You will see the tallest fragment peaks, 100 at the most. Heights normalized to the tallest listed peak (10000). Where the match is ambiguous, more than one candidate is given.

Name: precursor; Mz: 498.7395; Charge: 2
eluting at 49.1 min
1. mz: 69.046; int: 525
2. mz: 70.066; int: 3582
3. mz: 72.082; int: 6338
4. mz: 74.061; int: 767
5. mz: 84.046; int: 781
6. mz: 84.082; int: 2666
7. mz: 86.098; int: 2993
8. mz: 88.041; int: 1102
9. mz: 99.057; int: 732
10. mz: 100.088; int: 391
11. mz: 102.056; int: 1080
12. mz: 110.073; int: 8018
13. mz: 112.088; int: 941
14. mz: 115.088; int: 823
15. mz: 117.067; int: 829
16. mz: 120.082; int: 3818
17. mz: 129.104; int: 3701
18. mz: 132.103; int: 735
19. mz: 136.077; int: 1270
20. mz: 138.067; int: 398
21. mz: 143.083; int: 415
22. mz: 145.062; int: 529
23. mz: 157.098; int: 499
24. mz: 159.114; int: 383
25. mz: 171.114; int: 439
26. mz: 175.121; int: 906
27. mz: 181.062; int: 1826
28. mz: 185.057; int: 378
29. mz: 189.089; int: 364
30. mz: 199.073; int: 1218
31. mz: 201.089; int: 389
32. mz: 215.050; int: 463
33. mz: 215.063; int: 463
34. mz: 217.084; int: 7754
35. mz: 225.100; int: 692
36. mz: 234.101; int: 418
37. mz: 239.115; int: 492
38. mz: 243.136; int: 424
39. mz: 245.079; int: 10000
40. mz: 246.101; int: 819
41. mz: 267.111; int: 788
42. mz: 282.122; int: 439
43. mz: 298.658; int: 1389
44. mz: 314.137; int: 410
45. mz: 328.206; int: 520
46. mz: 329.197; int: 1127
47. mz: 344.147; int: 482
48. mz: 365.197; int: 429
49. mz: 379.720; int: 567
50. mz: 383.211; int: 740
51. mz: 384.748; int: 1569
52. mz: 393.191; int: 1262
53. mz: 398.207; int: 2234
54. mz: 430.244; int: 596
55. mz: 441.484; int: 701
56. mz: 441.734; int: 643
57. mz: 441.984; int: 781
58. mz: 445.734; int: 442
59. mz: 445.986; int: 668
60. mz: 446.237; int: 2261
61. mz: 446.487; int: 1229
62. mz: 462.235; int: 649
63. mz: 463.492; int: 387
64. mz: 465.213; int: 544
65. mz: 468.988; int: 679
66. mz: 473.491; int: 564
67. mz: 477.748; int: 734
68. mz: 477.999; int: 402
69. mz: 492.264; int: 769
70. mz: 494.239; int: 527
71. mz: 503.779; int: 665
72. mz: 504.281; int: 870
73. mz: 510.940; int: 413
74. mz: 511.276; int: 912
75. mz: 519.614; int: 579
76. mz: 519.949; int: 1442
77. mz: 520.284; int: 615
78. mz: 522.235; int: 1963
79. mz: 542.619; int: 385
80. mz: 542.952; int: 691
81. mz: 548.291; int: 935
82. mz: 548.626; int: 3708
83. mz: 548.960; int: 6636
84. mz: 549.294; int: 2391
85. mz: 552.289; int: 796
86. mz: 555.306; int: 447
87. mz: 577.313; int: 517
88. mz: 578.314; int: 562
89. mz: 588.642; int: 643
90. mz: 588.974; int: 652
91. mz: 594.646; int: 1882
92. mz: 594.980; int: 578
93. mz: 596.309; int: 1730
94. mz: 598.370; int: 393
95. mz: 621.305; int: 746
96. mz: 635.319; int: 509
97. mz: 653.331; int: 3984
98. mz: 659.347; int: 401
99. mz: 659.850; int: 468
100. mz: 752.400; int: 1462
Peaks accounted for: immonium P 70.066, immonium V 72.082, immonium T 74.061, immonium E-H2O 84.046, immonium L/I 86.098, a1 88.041, immonium E 102.056, immonium H 110.073, int. VG-CO 129.104, y1 132.103, int. VG 157.098, a2 217.084, int. TH 239.115, y2-H2O 243.136, b2 245.079, int. HE 267.111, y5++ 298.658, b3 344.147, int. GPTH 393.191, y3 398.207, int. PTHE 465.213, y5 596.309, y6-H2O 635.319, y6 653.331, y7 752.400
Possible sequences:
- DEVGPTHEL (confident, 99%)
PTMs: none
Calculated monoisotopic mass: 995.4560 Da
Mass error: +8.5 ppm
Matched intensity: 47%
Backbone bonds with an ion: 5 of 8
Protein: Ribosome biogenesis protein BMS1 homolog (BMS1, Q14692)
Residues the ladder does not order: D1-E2, P5-T6, H7-E8

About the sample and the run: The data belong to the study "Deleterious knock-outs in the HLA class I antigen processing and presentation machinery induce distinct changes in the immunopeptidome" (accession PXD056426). The sample under study is from Homo sapiens. Sample details: strain: HAP1; material: cultured cells; extract: HLA class I immunopeptides (W6/32 immunoprecipitation). No protease was used to prepare these peptides. How were the spectra acquired? On Q Exactive HF, using HCD.